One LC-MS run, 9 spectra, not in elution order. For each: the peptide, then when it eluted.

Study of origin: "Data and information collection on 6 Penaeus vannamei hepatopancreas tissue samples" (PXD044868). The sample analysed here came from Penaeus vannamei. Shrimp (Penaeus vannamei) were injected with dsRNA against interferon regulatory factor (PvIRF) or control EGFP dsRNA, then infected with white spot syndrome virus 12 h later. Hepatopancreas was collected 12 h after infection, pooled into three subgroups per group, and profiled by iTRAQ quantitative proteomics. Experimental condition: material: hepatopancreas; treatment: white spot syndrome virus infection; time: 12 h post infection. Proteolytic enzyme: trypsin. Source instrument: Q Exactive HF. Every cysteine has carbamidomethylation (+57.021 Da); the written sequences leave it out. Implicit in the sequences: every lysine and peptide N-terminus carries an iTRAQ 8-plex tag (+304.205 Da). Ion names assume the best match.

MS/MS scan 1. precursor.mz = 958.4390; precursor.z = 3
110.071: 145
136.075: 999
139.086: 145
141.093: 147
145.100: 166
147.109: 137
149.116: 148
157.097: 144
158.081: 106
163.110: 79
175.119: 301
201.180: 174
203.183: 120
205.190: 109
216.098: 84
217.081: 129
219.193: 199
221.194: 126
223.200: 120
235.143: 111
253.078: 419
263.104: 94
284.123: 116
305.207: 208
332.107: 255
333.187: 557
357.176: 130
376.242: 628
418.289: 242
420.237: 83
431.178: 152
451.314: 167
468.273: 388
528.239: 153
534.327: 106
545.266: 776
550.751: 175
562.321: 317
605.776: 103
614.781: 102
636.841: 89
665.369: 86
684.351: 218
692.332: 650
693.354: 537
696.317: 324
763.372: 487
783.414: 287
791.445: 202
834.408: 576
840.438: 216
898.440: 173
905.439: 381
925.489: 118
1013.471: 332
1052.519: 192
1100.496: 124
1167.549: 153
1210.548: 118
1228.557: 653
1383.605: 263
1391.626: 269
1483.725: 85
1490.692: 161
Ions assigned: immonium Y 136.075, y1 175.119, y4-NH3 2+ 216.098, internal SE 217.081, internal DF 263.104, internal PDA 284.123, internal SED 332.107, y3 333.187, internal SEVD 431.178, b1 468.273, y5-NH3 528.239, y5 545.266, b3 684.351, y6 692.332, y7 763.372, b4 783.414, y8 834.408, b5 898.440, y9 905.439, b6 1013.471, y10 1052.519, b7 1100.496, y11 1167.549, b8-H2O 1210.548, b8 1228.557, y13 1383.605, b9 1391.626, b10 1490.692
Best match: YSEVDDSQYVSEDFAAAFPDASR (0.99)
RT: 52.1 min

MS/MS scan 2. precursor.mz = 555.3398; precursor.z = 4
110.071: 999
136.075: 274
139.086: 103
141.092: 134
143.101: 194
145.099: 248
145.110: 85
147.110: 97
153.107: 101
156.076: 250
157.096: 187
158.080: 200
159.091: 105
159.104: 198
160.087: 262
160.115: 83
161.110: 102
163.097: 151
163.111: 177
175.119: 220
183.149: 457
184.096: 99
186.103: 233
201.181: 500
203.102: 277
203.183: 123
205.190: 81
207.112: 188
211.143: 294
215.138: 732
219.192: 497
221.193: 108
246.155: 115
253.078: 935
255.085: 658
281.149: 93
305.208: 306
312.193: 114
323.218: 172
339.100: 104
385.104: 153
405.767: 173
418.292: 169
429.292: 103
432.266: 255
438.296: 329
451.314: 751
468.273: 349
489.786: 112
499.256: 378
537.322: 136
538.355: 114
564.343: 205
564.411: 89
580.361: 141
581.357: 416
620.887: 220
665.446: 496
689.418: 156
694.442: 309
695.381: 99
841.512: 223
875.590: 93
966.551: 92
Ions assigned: immonium H 110.071, immonium Y 136.075, tag ion 305.208, y1 451.314, b1 468.273, b5 2+ 489.786, b6-H2O 2+ 537.322, y4 2+ 564.343, y2 580.361, b2 581.357, y5 2+ 620.887, y6 2+ 689.418, b3 694.442, y3 695.381, b4 841.512
Best match: YIIFHIKDEK (0.99)
RT: 41.5 min

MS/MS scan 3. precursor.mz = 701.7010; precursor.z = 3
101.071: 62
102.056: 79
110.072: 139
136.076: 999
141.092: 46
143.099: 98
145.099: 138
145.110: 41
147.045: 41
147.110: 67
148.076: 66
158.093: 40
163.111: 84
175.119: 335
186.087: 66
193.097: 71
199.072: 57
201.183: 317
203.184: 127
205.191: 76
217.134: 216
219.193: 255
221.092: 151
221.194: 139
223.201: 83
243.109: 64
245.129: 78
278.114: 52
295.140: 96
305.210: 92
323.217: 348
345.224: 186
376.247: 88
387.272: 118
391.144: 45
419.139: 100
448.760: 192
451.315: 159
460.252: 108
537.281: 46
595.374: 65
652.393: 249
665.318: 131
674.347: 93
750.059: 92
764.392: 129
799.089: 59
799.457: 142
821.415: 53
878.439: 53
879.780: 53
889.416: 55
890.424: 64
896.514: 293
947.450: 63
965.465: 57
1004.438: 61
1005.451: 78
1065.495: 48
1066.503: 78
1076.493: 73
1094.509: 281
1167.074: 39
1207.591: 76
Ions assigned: immonium E 102.056, tag ion 305.210, b1 376.247, y6 2+ 448.760, y1 451.315, y3 595.374, y4 652.393, b3 665.318, b4 764.392, y5 799.457, b5 821.415, b6 878.439, y6 896.514, b7-H2O 947.450, b7 965.465, b8-H2O 1076.493, b8 1094.509, b9 1207.591
Best match: ACEVGGSEIPFGGSK (0.99)
RT: 37.1 min

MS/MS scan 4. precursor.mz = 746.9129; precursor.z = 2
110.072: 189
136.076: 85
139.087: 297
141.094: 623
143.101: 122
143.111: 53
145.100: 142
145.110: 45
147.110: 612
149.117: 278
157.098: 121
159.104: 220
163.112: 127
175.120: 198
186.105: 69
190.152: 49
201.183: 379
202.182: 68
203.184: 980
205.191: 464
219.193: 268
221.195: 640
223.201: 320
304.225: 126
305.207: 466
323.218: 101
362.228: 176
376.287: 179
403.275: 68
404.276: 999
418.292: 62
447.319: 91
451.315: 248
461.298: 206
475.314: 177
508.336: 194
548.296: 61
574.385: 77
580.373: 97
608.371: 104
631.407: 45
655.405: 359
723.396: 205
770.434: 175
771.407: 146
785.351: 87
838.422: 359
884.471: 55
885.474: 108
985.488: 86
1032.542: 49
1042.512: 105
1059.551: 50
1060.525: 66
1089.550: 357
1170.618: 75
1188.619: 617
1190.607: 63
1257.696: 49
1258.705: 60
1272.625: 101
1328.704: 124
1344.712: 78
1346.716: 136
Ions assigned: a1 376.287, b1 404.276, y1 451.315, b2 461.298, y2 508.336, a3 580.373, b3 608.371, y3 655.405, b4 723.396, y4 770.434, b5 838.422, y5 885.474, b6 985.488, y6 1032.542, b7 1042.512, y7 1089.550
Best match: VGFDDFGK (0.99)
RT: 39.0 min

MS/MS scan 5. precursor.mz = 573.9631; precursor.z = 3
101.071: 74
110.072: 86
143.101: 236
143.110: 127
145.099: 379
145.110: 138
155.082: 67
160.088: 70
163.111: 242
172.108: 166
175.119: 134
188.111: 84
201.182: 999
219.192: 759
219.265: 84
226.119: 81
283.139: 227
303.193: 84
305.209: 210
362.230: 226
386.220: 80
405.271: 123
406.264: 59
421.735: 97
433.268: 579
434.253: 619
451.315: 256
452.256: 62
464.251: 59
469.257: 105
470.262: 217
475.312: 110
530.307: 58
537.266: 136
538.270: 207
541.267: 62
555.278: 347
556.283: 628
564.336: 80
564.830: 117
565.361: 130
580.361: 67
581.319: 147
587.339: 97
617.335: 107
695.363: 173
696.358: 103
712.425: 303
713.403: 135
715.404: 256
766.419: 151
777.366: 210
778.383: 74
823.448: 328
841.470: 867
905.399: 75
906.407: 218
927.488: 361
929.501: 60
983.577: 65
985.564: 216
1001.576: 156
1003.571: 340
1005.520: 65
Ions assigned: immonium Q 101.071, y1 175.119, b1 362.230, a2 405.271, b2 433.268, y4 530.307, b4 587.339, y5 617.335, b5 715.404, y6 777.366, y7 906.407
Best match: GAPGQVECSQNLR (0.99)
RT: 23.8 min

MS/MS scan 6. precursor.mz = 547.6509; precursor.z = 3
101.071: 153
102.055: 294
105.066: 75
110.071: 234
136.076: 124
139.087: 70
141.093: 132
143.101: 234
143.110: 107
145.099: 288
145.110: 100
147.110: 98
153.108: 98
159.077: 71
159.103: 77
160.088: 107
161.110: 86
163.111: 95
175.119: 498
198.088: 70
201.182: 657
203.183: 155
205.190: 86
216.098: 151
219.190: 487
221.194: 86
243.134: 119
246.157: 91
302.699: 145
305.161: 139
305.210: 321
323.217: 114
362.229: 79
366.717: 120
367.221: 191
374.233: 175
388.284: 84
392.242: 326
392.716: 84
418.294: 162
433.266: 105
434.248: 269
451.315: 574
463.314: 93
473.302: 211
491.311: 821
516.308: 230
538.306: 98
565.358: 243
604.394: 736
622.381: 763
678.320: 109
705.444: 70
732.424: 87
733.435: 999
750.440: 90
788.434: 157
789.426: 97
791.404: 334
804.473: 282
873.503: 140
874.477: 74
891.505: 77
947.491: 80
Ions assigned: immonium Q 101.071, immonium E 102.055, tag ion 305.210, b1 392.242, y1 451.315, a2 463.314, b2-H2O 473.302, b2 491.311, y2 565.358, b3 604.394, y3 622.381, a4 705.444, y4-H2O 732.424, b4 733.435, y4 750.440, b5 804.473, b6 891.505
Best match: SVLEASQGNK (0.99)
RT: 26.3 min

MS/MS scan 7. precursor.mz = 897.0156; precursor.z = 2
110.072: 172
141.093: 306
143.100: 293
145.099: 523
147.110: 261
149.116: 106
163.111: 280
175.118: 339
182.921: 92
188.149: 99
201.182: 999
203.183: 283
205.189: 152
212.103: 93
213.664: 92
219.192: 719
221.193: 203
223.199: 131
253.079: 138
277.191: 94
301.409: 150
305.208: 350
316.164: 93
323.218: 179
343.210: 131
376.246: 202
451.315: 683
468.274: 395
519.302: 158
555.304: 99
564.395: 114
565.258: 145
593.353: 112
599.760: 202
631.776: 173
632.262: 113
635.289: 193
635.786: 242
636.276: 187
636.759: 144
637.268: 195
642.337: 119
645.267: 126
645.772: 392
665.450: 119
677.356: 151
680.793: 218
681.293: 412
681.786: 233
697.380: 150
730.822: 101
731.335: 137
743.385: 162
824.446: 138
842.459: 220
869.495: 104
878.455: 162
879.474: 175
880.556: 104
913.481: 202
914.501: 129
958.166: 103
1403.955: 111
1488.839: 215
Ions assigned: y1 451.315, b1 468.274, b2 555.304, y2 564.395, b3 642.337, y3 665.450, b4 743.385, b5-H2O 824.446, b5 842.459, b6 913.481
Best match: YSSTVASQTIK (0.99)
RT: 29.9 min

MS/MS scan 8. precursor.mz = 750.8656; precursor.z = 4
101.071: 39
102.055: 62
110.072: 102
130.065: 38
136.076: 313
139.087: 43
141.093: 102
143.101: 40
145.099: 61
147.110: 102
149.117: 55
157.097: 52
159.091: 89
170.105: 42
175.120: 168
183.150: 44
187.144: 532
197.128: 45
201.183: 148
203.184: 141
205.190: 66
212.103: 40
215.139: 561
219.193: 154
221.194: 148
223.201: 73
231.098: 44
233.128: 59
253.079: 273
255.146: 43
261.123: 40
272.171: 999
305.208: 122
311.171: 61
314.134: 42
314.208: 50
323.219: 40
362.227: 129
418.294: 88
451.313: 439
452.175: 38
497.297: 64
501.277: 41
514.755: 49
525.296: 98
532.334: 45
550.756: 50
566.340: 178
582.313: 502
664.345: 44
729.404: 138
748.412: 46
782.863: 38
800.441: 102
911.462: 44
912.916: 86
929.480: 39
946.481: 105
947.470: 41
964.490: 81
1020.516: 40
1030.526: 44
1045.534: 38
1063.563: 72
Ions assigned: immonium E 102.055, immonium H 110.072, immonium Y 136.076, b1 418.294, y1 451.313, b2 532.334, b4 748.412, y9 2+ 782.863, y11 2+ 912.916, b6-H2O 946.481, b6-NH3 947.470, b6 964.490, y5 1020.516, b7-H2O 1045.534, b7 1063.563
Best match: LNSEESVIPYEYDHFDFCK (0.99)
RT: 49.5 min

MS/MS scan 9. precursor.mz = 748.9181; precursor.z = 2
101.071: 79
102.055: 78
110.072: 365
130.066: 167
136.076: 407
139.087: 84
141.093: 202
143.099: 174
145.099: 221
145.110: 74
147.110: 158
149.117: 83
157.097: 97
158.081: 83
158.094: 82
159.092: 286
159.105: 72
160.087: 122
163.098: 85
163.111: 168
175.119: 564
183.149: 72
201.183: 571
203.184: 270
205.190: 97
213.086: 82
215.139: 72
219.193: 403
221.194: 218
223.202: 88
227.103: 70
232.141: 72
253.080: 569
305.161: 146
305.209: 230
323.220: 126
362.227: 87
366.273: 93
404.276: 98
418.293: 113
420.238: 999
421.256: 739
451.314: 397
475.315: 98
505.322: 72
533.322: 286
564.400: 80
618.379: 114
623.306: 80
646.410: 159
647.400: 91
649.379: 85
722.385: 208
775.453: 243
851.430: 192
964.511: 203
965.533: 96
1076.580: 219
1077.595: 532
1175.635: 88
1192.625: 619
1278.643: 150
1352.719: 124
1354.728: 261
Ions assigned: immonium E 102.055, y1-NH3 158.094, y1 175.119, y2-NH3 305.161, b1 420.238, y3 421.256, b2 533.322, b3 646.410, y6 722.385, b4 775.453, y7 851.430, y8 964.511, b7 1076.580, y9 1077.595
Best match: DLLEVSDVFR (0.99)
RT: 52.9 min